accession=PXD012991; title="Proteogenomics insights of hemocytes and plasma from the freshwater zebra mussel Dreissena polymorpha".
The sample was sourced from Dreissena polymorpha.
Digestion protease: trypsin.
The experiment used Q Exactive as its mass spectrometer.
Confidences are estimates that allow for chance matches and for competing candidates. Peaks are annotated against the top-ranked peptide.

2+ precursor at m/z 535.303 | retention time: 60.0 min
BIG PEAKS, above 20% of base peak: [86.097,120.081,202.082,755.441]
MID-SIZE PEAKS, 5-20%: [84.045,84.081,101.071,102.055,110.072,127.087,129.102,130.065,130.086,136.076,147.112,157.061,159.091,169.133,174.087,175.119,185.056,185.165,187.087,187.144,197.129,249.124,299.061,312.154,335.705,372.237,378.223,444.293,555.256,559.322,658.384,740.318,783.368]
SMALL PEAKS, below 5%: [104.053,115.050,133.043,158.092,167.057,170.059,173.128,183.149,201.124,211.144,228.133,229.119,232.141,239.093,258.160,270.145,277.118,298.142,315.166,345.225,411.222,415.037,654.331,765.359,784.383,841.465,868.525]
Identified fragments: y1 at 175.119, y2 at 232.141, y3 at 345.225, y4 at 444.293, y5 at 559.322, y6 at 658.384, y7 at 755.441, y7^2 at 378.223, y8 at 868.525, b2 at 202.082, b3 at 315.166, y1-NH3 at 158.092, b2-NH3 at 185.056, b3-NH3 at 298.142, a2 at 174.087, int. PV-CO at 169.133, int. LP-CO at 183.149, int. PV at 197.129, int. LP at 211.144, int. NL at 228.133, int. PVD at 312.154, int. PVDV at 411.222, Imm-L/I at 86.097
Top candidate: SNLPVDVLGR - 99%
Modified residues: none | Calculated monoisotopic mass: 1068.5928 Da | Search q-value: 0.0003 | Protein: Epidermal growth factor receptor substrate 15-like 1 (DPMN_091690, A0A9D4L0A7) | Taxon: Dreissena polymorpha | Neutral mass: 1068.591 Da